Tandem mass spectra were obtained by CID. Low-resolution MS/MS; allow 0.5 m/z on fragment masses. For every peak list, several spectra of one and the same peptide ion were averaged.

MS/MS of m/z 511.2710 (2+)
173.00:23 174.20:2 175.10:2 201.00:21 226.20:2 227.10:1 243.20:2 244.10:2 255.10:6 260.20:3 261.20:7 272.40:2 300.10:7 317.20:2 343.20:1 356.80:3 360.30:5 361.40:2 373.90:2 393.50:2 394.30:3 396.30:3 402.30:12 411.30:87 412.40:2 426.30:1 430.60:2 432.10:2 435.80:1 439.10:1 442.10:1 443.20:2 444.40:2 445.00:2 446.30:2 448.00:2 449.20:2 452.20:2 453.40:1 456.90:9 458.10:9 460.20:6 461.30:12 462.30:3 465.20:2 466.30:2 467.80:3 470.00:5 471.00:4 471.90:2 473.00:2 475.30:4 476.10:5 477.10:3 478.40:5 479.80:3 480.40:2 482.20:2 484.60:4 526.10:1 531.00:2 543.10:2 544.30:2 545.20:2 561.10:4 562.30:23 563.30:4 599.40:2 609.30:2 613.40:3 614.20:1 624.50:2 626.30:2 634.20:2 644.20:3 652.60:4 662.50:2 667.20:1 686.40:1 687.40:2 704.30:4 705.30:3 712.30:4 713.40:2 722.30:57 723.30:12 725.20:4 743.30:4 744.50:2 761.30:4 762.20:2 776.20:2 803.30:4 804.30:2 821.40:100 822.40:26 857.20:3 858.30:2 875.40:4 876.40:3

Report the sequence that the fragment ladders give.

A neutral mass of 1020.527 Da follows from the precursor at m/z 511.2710 with charge 2+.

We read the y series from the C-terminus, starting from water plus a proton (19.018):
y2 261.20: +242.18 = a gap that may be E + L/I, or K/Q + N (this step gives no order)
y3 360.30: +99.10 = V
y4 461.30: +101.00 = T
y5 562.30: +101.00 = T
y 722.30: +160.00 = a gap that may be C + G (this step gives no order)
y 821.40: +99.10 = V
Final y -> MH+: 200.13 = a gap that may be A + E, or C + P, or L/I + S, or T + V (this step gives no order)

b series, read from the N-terminus, beginning at a proton (1.007):
b2 201.00: +199.99 = a gap that may be A + E, or C + P, or L/I + S, or T + V (this step gives no order)
b3 300.10: +99.10 = V
b 460.20: +160.10 = a gap that may be C + G (this step gives no order)
b 761.30: +301.10 = a gap that may be D + W (this step gives no order)
b 875.40: +114.10 = N
Delta (MH+ - H2O - last b): 128.12 = K/Q

Together the steps give [199.99]V[160.10]TTVN(K/Q), with each open stretch written as its mass.

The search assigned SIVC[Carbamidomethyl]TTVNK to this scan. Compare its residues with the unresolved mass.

The gap of 199.99 is SI, calculated 200.116.
The gap of 160.10 is C[Carbamidomethyl], calculated 160.031.
Peptide mass: 1020.527 Da (calculated).

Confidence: almost certain
Peak assignments: y2 = 261.20, y3 = 360.30, y4 = 461.30, y5 = 562.30, y6 = 722.30, y7 = 821.40, y7^2 = 411.30, b2 = 201.00, b3 = 300.10, b4 = 460.20, b7 = 761.30, b8 = 875.40, y2-NH3 = 244.10, y6-H2O = 704.30, y7-H2O^2 = 402.30, b6-H2O = 644.20, b7-H2O = 743.30, a2 = 173.00, y4 isotope = 462.30, y5 isotope = 563.30, y6 isotope = 723.30, b7 isotope = 762.20, y7 isotope = 822.40